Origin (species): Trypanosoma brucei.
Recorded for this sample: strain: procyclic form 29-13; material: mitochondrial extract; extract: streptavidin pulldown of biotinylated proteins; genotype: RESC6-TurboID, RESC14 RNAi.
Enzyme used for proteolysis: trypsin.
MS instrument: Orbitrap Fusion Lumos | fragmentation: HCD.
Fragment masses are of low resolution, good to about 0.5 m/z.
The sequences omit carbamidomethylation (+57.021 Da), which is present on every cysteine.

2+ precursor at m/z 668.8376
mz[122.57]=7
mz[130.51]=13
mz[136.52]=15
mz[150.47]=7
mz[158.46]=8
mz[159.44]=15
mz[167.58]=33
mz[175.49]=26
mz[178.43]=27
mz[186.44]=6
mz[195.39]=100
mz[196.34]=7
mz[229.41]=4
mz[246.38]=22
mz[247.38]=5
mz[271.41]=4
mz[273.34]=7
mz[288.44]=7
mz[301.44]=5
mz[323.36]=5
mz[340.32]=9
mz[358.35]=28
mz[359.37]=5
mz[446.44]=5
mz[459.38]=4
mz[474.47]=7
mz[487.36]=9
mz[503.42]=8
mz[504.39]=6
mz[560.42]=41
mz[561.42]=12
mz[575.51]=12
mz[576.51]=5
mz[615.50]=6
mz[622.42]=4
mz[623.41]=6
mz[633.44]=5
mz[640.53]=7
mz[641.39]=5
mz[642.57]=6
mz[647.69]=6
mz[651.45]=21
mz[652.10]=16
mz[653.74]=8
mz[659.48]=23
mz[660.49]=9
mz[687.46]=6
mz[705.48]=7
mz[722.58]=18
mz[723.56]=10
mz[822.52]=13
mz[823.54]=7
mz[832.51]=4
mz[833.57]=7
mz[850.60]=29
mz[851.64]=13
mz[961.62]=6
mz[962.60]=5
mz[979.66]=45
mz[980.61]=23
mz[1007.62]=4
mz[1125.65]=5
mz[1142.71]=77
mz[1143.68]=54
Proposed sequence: GHYEQFTSVLR
Chance of being right: 99%
Not ruled out: none
Molecular formula: C60H89N17O18 | Theoretical neutral mass: 1335.6571 Da | Precursor error: +2.6 ppm | Matched intensity: 53% | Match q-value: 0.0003 | Observed mass: 1335.661 Da | Residues the ladder does not order: S8-R11
Annotated peaks: {"b2+": 195.39, "y2-NH3+": 271.41, "b3-H2O+": 340.32, "b3+": 358.35, "b3+ isotope": 359.37, "a4+": 459.38, "y4+": 474.47, "b4+": 487.36, "y5+": 575.51, "y5+ isotope": 576.51, "b5+": 615.50, "y10++": 640.53, "y6-NH3+": 705.48, "y6+": 722.58, "y6+ isotope": 723.56, "y7-H2O+": 832.51, "y7-NH3+": 833.57, "y7+": 850.60, "y7+ isotope": 851.64, "y8-H2O+": 961.62, "y8+": 979.66, "y8+ isotope": 980.61, "y9-NH3+": 1125.65, "y9+": 1142.71, "y9+ isotope": 1143.68}